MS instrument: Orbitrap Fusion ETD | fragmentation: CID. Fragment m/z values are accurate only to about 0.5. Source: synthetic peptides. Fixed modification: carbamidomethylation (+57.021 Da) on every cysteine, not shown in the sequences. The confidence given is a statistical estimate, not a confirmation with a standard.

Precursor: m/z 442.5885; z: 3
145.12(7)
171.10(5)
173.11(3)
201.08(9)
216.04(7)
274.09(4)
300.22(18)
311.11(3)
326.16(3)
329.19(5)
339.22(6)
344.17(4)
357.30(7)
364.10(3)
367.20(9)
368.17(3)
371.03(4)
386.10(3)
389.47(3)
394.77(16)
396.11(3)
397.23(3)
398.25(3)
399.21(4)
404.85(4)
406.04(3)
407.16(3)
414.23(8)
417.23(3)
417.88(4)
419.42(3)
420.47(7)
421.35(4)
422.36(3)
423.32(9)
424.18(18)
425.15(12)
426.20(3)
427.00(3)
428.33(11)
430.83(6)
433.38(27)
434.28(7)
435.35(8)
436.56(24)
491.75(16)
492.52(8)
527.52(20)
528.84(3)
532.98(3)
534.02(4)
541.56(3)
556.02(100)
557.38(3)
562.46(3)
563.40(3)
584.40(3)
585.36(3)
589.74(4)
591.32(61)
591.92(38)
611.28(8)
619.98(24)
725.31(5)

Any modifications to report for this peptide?
None.

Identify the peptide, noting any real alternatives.
1. SGAGALERGVAPIK (confidence 0.99)

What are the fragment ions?
357.30 [y3 +PIK]; 428.33 [y4 +A]; 584.40 [y6 +GV]; 435.35 [y8^2+ +ER]; 491.75 [y9^2+ +L]; 556.02 [y11^2+ +GA]; 591.32 [y12^2+ +A]; 394.77 [y12^3+]; 619.98 [y13^2+ +G]; 145.12 [b2 +SG]; 344.17 [b5 +AGA]; 326.16 [b5-H2O]; 527.52 [y10^2+ or y5]

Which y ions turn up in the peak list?
y3, y4, y6, y8, y9, y11, y12 and y13.

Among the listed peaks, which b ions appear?
b2 and b5.

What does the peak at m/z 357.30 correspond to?
The peak at m/z 357.30 is the ion y3, which here means the last 3 residues (PIK), charge 1+.